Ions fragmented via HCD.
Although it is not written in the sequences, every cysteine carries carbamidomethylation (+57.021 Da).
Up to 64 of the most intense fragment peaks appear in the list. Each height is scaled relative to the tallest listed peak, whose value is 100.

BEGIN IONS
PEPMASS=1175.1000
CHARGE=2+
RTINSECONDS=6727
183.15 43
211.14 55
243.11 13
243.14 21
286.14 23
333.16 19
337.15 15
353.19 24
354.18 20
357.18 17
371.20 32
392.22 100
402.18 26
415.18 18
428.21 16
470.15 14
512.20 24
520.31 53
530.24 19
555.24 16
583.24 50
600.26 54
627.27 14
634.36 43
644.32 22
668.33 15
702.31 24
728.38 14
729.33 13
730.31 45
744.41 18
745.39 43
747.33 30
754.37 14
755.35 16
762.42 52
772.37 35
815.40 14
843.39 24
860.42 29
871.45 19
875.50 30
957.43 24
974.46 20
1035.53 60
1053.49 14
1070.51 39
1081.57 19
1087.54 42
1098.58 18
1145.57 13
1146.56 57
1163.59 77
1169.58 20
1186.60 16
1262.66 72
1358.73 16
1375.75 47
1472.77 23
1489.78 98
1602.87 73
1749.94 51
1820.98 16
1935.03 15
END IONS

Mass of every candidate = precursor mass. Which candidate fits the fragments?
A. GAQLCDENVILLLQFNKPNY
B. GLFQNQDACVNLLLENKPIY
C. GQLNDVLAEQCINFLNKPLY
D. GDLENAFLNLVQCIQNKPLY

Answer: D, GDLENAFLNLVQCIQNKPLY. Matched b and y ions: 1 for A, 3 for B, 3 for C and 21 for D.

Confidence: near certain
Labelled peaks:
mz,ion
183.15,internal-PL-CO
211.14,internal-PL
243.11,internal-QN
243.14,internal-NK
286.14,b3
333.16,internal-NAF
357.18,internal-LEN
371.20,internal-QNK
392.22,y3
402.18,internal-QCI
415.18,b4
428.21,internal-LENA
512.20,b5-NH3
520.31,y4
530.24,internal-QCIQ
583.24,b6-NH3
600.26,b6
634.36,y5
730.31,b7-NH3
747.33,b7
762.42,y6
843.39,b8-NH3
860.42,b8
875.50,y7
957.43,b9-NH3
974.46,b9
1035.53,y8
1070.51,b10-NH3
1087.54,b10
1146.56,y9-NH3
1163.59,y9
1169.58,b11-NH3
1262.66,y10
1358.73,y11-NH3
1375.75,y11
1472.77,y12-NH3
1489.78,y12
1602.87,y13
1749.94,y14
1820.98,y15
1935.03,y16